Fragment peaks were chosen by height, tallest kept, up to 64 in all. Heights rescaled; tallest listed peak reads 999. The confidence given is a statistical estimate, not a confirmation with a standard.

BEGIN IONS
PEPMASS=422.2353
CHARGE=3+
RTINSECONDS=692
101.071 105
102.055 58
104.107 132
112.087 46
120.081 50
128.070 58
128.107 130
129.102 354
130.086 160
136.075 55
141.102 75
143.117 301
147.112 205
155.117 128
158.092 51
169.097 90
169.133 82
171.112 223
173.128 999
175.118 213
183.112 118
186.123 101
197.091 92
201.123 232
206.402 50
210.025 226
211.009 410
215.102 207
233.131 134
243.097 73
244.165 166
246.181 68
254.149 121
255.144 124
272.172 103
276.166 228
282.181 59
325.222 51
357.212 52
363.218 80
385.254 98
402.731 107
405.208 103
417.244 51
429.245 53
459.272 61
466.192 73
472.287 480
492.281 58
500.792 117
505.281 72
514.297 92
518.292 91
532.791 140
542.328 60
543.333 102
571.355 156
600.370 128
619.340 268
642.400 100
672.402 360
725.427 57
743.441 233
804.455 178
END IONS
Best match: TVM(ox)IK(cam)TIETR - fairly high, 90%
Monoisotopic mass: 1263.6857 Da; Mass error: -1.3 ppm; Share of listed intensity explained: 32%; Backbone bonds with an ion: 8 of 9; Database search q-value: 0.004; Precursor neutral mass: 1263.684 Da; Order not fixed by the main ion series: T1-V2
Ion assignments: 102.055 (imm(E)) | 112.087 (imm(R-NH3)) | 158.092 (y1-NH3) | 173.128 (a2) | 175.118 (y1) | 183.112 (b2-H2O) | 201.123 (b2) | 276.166 (y2) | 402.731 (y6++) | 405.208 (y3) | 459.272 (y7++) | 500.792 (y8-CH4SO++) | 518.292 (y4) | 532.791 (y8++) | 619.340 (y5) | 804.455 (y6)

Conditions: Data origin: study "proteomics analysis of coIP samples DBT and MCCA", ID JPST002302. Organism(s): Mus musculus. Conditions of this sample: genotype: wild type; treatment: anti-MCCA antibody pull-down. Digestion enzyme: trypsin. The measurements used Q Exactive as the mass spectrometer and HCD for fragmentation.